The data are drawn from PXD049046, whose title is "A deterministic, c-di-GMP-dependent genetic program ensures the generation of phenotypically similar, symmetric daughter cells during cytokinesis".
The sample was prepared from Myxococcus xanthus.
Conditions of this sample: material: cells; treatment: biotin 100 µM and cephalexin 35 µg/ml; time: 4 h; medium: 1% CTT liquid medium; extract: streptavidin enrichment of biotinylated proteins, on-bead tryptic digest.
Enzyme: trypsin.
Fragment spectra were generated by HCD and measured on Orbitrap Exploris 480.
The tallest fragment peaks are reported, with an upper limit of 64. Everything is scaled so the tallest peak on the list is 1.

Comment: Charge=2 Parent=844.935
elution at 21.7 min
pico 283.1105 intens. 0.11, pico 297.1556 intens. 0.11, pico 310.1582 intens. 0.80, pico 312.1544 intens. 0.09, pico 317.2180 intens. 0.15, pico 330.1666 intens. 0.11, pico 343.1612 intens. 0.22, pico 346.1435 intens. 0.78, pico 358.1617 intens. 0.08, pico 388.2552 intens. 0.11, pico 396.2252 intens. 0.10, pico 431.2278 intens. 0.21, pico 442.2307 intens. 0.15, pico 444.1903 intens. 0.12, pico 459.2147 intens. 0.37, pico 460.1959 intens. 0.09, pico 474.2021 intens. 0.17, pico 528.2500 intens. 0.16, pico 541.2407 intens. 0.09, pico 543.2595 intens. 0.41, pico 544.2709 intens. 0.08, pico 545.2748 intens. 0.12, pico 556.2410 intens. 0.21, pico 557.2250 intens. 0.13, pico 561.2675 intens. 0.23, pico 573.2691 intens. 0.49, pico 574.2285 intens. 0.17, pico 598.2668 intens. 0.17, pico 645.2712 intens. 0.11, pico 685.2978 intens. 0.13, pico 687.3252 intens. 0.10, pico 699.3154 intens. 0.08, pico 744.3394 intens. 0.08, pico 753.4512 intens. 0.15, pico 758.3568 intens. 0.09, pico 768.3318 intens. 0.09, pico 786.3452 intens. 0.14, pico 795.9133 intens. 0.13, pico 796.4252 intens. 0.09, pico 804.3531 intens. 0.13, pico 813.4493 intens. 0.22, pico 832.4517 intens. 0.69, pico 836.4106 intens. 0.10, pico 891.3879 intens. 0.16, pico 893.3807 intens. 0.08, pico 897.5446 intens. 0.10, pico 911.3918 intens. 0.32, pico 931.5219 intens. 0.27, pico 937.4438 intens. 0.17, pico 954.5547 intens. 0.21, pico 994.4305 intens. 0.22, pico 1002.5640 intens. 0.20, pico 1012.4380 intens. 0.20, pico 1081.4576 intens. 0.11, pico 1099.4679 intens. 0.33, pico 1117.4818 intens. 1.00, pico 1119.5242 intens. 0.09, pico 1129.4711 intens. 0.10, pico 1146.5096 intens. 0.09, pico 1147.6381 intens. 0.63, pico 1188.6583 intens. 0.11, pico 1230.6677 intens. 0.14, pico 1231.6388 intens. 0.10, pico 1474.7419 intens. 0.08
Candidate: ITDELDAVGNTTAAIGK
Estimated confidence: secure
Modified residues: none
Molecular formula: C71H121N19O28
Intensity explained: 18%
Bond coverage: 8 of 16
From protein: Putative K(+)-stimulated pyrophosphate-energized sodium pump (hppA, Q93NB7)
Position in protein: 37-53
Precursor neutral mass: 1687.855 Da
Termini: one end was not made by the enzyme
Order not fixed by the main ion series: I1-T2, L5-D6, G9-A13, I15-K17
Annotation: 312.1544 is b3-H2O, 317.2180 is y3, 330.1666 is b3, 388.2552 is y4, 459.2147 is b4, 687.3252 is b6, 758.3568 is b7, 832.4517 is y9, 931.5219 is y10, 1002.5640 is y11, 1230.6677 is y13, 1474.7419 is y15